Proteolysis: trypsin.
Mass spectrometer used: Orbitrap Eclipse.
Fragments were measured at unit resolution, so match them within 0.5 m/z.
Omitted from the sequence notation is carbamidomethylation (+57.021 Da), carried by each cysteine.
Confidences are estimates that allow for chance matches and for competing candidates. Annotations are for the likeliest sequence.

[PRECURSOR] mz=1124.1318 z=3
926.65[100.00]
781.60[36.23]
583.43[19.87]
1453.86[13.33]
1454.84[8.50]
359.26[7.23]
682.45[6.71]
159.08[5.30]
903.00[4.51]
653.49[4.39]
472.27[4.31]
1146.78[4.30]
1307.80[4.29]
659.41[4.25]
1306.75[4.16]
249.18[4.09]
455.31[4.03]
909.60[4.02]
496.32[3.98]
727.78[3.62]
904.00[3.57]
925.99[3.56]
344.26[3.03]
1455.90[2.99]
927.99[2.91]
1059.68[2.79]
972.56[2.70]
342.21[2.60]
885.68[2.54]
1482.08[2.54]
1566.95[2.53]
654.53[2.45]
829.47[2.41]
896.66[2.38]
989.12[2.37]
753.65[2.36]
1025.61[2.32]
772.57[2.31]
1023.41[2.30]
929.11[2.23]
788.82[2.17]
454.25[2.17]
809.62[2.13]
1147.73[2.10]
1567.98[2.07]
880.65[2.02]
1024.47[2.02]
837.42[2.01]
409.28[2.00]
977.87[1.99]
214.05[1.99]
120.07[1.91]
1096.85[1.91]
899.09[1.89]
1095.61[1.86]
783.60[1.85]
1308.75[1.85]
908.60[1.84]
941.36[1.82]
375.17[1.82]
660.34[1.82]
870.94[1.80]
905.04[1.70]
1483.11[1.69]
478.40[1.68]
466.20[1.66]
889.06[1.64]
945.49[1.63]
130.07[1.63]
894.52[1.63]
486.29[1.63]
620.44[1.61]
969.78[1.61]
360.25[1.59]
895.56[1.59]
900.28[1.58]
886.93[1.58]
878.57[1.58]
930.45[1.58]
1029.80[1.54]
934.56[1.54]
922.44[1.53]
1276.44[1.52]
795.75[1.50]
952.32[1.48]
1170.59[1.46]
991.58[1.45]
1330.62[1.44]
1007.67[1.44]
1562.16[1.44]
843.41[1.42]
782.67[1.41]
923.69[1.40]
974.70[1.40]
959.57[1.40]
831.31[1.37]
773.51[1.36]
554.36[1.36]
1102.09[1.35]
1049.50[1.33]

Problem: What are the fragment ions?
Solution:
359.26 → y3+ +PDK
496.32 → y4+ +H
659.41 → y5+ +Y
772.57 → y6+ +I
885.68 → y7+ +L
972.56 → y8+ +S
1059.68 → y9+ +S
1146.78 → y10+ +S
1306.75 → y11+ +C
1453.86 → y12+ +F
1566.95 → y13+ +I
249.18 → b2+ +TM[+15.9949]
837.42 → b8+
1023.41 → b10+ +GE
903.00 → b16++
342.21 → y3-NH3+
159.08 → Imm-W
360.25 → y3+ 13C
660.34 → y5+ 13C
773.51 → y6+ 13C
1147.73 → y10+ 13C
1307.80 → y11+ 13C
1454.84 → y12+ 13C
1567.98 → y13+ 13C

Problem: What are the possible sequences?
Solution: TM[+15.9949]CGPGGCGEFCSSNWIFCSSSLIYHPDK
ID confidence: confident